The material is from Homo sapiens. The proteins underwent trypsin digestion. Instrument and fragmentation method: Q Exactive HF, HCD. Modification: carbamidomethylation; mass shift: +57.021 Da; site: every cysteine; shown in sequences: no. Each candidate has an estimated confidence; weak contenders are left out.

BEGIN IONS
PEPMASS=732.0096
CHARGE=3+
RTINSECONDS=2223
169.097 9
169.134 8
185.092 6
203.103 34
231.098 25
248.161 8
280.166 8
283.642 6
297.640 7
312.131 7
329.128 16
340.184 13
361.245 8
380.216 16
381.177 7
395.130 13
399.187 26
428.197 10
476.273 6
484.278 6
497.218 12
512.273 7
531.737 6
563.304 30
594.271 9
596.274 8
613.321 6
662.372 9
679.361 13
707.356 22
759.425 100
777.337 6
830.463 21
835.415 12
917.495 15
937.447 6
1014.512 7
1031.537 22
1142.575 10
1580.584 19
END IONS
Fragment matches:
248.161  y2
361.245  y3
476.273  y4
563.304  y5
662.372  y6
759.425  y7
380.216  y7²⁺
830.463  y8
917.495  y9
1031.537  y10
231.098  b2
399.187  b4
1014.512  y10-NH3
1142.575  y11-NH3
381.177  b4-H2O
937.447  b9-H3PO4
203.103  a2
169.097  internal-PA
329.128  internal-PAC
428.197  internal-PACV
512.273  internal-PVSDL
613.321  internal-PVSDLT
Putative peptide: TEPACVS(+79.97)PIQNSAPVSDLTK - almost certain, 99%
PTMs: phosphorylation on S7 | Chemical formula: C89H149N24O36PS | Matched intensity: 68% | Bond coverage: 11 of 19 | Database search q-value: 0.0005 | Species: Homo sapiens | Observed mass: 2193.007 Da | Order not shown by the fragments: T1-E2, P3-A4, C5-Q10, T19-K20